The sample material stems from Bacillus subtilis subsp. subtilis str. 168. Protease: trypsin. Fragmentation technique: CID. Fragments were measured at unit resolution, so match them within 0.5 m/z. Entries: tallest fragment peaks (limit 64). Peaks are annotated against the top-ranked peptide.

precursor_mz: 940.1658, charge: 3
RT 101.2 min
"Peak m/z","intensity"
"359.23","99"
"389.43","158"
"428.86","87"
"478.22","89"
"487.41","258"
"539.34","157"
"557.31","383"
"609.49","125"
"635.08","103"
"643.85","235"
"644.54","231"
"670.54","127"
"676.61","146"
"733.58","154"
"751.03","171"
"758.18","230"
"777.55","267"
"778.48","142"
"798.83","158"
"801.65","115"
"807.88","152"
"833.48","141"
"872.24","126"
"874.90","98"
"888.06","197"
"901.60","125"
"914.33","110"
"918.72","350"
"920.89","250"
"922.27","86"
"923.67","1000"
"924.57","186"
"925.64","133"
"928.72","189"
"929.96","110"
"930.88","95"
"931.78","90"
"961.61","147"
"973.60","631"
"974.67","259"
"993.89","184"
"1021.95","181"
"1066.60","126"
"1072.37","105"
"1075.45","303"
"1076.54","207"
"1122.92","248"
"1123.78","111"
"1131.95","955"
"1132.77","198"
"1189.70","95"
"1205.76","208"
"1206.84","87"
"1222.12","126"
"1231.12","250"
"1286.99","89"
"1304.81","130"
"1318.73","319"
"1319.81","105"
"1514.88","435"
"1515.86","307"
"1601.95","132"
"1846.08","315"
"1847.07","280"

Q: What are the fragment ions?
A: [(923.67, "y16++"), (1131.95, "b20++"), (973.60, "b9"), (1514.88, "y13"), (557.31, "y5"), (1318.73, "y11"), (1846.08, "y16"), (1515.86, "y13 iso1"), (1075.45, "b19++"), (1847.07, "y16 iso1"), (777.55, "b7"), (974.67, "b9 iso1"), (487.41, "b9++"), (1231.12, "b22++"), (1122.92, "b20-H2O++"), (758.18, "y13++"), (1205.76, "y10"), (993.89, "b18++"), (1021.95, "y18++"), (751.03, "b14++"), (389.43, "b7++"), (539.34, "b5 or y5-H2O"), (807.88, "b15++"), (961.61, "y8"), (676.61, "b6"), (778.48, "b7 iso1"), (833.48, "y7"), (1601.95, "y14"), (1304.81, "b12"), (670.54, "y6"), (872.24, "b16++"), (609.49, "b11++"), (801.65, "y14++"), (1319.81, "y11 iso1"), (1072.37, "y19++"), (359.23, "y3"), (874.90, "y15++"), (1206.84, "y10 iso1")]

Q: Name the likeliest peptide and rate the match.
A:
1) RITAPHTPVPFSPVLEDQYLPTPDK	0.99

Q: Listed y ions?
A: y3, y5, y6, y7, y8, y10, y11, y13, y14, y15, y16, y18 and y19.

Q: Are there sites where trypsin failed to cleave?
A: Missed sites: 1, after R1.